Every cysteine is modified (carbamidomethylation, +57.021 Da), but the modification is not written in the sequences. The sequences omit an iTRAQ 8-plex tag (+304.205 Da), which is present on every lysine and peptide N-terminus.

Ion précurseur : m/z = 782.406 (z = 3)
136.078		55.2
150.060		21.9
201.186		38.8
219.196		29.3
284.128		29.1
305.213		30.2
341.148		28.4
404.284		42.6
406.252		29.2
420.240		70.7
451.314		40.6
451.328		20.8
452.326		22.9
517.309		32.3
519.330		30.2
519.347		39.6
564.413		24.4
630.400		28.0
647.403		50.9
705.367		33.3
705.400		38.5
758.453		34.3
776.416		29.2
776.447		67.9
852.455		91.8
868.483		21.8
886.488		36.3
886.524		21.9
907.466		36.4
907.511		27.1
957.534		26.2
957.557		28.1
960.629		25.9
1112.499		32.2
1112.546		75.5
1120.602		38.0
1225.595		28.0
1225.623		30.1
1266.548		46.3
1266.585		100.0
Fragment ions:
136.078,Imm-Y
305.213,intact tag
404.284,b(1)
517.309,y(5)
630.400,y(6)
758.453,y(7)
776.416,p-H2O^3+
868.483,b(5)
886.524,y(8)
957.557,y(9)
1112.546,b(7)
1120.602,y(10)
1225.623,b(8)
Match: VFTSEDELYAQQILSAAR
ID confidence: 0.99
Formula: C97[13C]7H165N26[15N]O34; Monoisotopic mass: 2344.2217 Da; Source protein: Peptidase M20 dimerisation domain-containing protein (Ahy_A10g048892, A0A445B644); Protein positions: 19-36; Neutral mass: 2344.196 Da; Termini: one end was not made by the enzyme

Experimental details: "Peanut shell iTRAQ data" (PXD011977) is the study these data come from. The sample was taken from Arachis hypogaea. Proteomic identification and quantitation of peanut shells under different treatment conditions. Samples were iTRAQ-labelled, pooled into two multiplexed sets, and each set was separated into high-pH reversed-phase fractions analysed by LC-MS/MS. Sample details: run type: fraction series; material: shell; extract: high-pH reversed-phase peptide fraction; itraq channels: mixed treatment conditions. The digest was prepared with trypsin. Data acquired on TripleTOF 5600.